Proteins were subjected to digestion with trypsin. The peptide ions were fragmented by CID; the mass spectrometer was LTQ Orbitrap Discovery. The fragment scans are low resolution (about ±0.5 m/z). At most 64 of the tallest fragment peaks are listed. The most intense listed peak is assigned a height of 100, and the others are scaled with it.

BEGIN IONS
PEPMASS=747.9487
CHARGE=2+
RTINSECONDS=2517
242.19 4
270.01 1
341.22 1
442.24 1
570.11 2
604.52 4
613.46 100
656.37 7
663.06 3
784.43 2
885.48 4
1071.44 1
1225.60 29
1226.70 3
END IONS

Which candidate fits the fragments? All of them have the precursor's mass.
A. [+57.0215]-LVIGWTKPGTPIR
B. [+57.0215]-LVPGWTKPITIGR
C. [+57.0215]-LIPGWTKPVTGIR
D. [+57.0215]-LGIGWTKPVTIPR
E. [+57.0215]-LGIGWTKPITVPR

Answer B: [+57.0215]-LVPGWTKPITIGR. b and y ions matched in the spectrum: 5 for A, 8 for B, 2 for C, 2 for D and 2 for E.

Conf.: highly likely, 85%
Annotation:
  613.46 y11²⁺
  1225.60 y11
  656.37 y6
  604.52 y11-H2O²⁺
  242.19 a2
  885.48 y8
  663.06 y12²⁺
  1226.70 y11 isotope
  784.43 y7
  270.01 b2